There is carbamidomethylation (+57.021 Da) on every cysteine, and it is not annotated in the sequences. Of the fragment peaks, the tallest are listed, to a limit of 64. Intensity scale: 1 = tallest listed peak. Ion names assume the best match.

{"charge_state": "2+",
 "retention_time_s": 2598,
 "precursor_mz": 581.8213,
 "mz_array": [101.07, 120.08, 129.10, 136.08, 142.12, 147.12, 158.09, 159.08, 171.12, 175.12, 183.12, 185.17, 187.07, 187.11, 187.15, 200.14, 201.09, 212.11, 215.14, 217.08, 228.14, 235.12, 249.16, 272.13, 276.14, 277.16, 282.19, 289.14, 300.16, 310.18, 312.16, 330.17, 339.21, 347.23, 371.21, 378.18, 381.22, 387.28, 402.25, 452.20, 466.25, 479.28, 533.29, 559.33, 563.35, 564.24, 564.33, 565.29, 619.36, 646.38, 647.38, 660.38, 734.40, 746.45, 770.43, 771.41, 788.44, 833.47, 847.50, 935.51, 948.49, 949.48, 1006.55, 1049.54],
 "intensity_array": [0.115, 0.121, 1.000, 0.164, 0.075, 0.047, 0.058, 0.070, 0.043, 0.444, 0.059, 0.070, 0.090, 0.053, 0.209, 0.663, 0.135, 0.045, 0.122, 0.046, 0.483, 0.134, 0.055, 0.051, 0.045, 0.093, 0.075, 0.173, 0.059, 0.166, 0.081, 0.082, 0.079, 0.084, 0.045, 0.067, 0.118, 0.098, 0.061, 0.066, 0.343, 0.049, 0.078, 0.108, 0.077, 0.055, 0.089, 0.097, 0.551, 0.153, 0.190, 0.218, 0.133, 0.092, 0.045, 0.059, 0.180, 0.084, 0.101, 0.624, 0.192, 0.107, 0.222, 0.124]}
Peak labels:
136.08: Y immonium
158.09: y(1)-NH3
175.12: y(1)
187.15: a(2)
215.14: b(2)
282.19: internal PIA
312.16: b(3)-H2O
330.17: b(3)
619.36: y(5)
734.40: y(6)
833.47: y(7)
948.49: y(8)
1049.54: y(9)
ID: ITDVDPIAYR
Confidence: 90%
Lower-ranked matches: none in contention
Mods: none | Calculated monoisotopic mass: 1161.6030 Da | Precursor error: +21.5 ppm | Share of listed intensity explained: 24% | Bond coverage: 6 of 9 | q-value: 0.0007 | Stretches of unproven order: P6-Y9

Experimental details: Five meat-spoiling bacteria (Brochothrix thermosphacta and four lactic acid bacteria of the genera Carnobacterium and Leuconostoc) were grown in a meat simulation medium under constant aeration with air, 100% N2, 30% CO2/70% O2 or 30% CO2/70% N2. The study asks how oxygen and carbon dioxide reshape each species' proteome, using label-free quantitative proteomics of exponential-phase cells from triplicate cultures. Sample conditions: material: bacterial cells; medium: meat simulation medium; time: exponential growth phase. Enzyme used for proteolysis: trypsin. MS/MS on Q Exactive HF-X, fragmentation by HCD.